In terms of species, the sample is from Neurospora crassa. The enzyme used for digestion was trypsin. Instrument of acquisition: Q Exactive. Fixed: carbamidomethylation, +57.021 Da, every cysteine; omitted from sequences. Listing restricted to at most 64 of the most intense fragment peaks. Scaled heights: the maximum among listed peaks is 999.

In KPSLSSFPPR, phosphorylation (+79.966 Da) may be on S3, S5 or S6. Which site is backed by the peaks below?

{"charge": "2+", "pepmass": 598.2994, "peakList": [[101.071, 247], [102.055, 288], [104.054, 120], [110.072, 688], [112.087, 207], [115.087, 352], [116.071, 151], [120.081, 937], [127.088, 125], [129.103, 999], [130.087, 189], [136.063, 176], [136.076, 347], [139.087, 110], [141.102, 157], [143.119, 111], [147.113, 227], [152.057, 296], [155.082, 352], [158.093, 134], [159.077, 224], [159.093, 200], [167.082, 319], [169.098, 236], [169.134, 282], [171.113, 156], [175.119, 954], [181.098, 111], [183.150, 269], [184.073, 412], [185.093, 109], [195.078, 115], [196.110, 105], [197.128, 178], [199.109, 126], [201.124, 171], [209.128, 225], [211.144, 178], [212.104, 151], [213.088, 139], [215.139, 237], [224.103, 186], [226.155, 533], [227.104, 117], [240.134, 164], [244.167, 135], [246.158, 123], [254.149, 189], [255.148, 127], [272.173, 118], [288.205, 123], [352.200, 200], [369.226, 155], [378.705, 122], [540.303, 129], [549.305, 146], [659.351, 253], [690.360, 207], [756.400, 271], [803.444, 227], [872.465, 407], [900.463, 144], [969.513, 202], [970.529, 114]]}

Site assignment: S3 (KPS(ph)LSSFPPR). There is a fit between y6 at 690.360 and y7 at 803.444 and S3, and none between y6 at 690.360 and y7 at 803.444 and S5. ion(s): y6 at 690.360 and y7 at 803.444 | fits: S3 | does not fit: S6.

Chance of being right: 99%
Annotated peaks: [(112.087, "immonium R-17"), (120.081, "immonium F"), (158.093, "y1-17"), (175.119, "y1"), (209.128, "b2-17"), (226.155, "b2"), (255.148, "y2-17"), (272.173, "y2"), (352.200, "y3-17"), (369.226, "y3"), (690.360, "y6"), (803.444, "y7"), (872.465, "y8-98"), (969.513, "y9-98")]